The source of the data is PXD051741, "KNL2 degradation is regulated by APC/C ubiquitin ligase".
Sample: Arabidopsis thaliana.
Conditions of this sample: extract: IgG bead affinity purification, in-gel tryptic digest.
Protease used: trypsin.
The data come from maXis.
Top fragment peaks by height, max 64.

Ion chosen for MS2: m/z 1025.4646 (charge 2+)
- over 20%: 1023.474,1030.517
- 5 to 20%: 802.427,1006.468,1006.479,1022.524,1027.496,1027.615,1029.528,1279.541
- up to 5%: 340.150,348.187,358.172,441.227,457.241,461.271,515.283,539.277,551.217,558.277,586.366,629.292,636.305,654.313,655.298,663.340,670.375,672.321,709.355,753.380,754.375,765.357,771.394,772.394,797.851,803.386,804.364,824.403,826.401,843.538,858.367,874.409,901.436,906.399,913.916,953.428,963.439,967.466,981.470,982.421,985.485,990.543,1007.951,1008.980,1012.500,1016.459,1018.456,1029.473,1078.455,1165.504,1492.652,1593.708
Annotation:
348.19: y3
461.27: y4
663.34: y6
906.40: y8
963.44: y9
1078.46: y10
1165.50: y11
1279.54: y12
1492.65: y14
1593.71: y15
558.28: b5
672.32: b6
771.39: b7
340.15: b3-H2O
654.31: b6-H2O
655.30: b6-NH3
753.38: b7-H2O
754.38: b7-NH3
1016.46: precursor-H2O++
Best hit: EVEVTNVNSDGDQSDINSK
Match confidence: high, 90%
Modified residues: none | Explained intensity: 15%